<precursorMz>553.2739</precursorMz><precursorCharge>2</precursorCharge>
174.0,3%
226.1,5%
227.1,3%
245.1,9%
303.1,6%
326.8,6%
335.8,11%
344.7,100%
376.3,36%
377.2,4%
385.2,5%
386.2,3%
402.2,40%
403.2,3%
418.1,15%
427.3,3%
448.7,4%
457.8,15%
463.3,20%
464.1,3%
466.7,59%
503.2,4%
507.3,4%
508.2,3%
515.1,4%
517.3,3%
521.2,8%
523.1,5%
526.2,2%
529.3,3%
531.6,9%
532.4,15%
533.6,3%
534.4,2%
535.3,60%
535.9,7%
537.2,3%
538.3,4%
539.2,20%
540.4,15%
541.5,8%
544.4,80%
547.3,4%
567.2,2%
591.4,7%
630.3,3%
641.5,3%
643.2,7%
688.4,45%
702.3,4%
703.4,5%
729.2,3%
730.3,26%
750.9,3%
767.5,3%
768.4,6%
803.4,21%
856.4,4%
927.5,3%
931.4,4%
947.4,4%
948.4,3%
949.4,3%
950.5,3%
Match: [Acetyl]-MEDPQSK[TMT6plex]
Conf.: 0.99
Modified residues: acetylation on the N-terminus and a TMT 6/10/11-plex tag on K7
Intensity explained: 64%
Bonds covered: 6 of 6
Protein: 3'-5' exoribonuclease 1 (ERI1, Q8IV48)
Organism: Homo sapiens
Neutral mass: 1104.533 Da
Order taken from the database: none
What each peak is: 303.1 -> b(2)+ | 335.8 -> y(4)-H2O++ | 344.7 -> y(4)++ | 376.3 -> y(1)+ | 377.2 -> y(1)+ iso1 | 402.2 -> y(5)++ | 418.1 -> b(3)+ | 457.8 -> y(6)-H2O++ | 463.3 -> y(2)+ | 464.1 -> y(2)+ iso1 | 466.7 -> y(6)++ | 515.1 -> b(4)+ | 544.4 -> prec-H2O++ | 591.4 -> y(3)+ | 643.2 -> b(5)+ | 688.4 -> y(4)+ | 730.3 -> b(6)+ | 803.4 -> y(5)+

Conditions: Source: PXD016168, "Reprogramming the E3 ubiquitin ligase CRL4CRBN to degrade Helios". The sample under study is from Homo sapiens. Experimental condition: run type: fraction series; strain: Jurkat; material: cells; health: T-cell acute lymphoblastic leukemia cell line; time: 4 hours; tmt channels: vehicle (DMSO) x3, ALV1 1 µM, ALV2 1 µM; fraction: 3. Digestion: trypsin. Instrument: Orbitrap Fusion Lumos; fragmentation: CID. The fragment scans are low resolution (about ±0.5 m/z).